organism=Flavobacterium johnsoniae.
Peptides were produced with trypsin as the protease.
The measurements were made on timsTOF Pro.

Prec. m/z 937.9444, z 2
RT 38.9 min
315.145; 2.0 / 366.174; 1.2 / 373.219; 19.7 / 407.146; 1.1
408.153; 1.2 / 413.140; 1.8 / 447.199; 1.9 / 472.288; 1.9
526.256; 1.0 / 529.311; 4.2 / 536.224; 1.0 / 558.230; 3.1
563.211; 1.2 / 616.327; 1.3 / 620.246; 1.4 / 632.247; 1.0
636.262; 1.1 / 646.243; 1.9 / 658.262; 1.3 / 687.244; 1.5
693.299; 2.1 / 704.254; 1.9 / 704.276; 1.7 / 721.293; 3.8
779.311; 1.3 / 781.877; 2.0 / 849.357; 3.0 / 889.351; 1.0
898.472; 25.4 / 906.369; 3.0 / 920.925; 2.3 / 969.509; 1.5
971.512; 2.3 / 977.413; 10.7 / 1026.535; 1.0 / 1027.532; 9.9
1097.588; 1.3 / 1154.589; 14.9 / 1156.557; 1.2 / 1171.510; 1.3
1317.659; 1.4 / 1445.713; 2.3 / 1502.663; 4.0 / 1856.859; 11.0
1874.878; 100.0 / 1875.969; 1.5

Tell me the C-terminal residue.
That is arginine (R).

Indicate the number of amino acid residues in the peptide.
The peptide has 18 residues.

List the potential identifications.
* WQDQYGAGAPNASGVPTR: confident, 99%

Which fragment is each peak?
y3 (373.22), y4 (472.29), y5 (529.31), y9 (898.47), y10 (969.51), y11 (1026.54), y13 (1154.59), y14 (1317.66), y15 (1445.71), b2 (315.15), b4 (558.23), b5 (721.29), b7 (849.36), b8 (906.37), b9 (977.41), b15 (1502.66), b3-NH3 (413.14), b8-NH3 (889.35), a5 (693.30), p (1874.88)

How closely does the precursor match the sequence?
Taking 937.9426 as the calculated m/z, the error equals +1.9 ppm.

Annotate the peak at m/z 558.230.
Ion b4 is the peak at m/z 558.230: the first 4 residues (WQDQ), charge 1+.

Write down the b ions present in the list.
b2, b4, b5, b7, b8, b9 and b15.

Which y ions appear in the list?
y3, y4, y5, y9, y10, y11, y13, y14 and y15.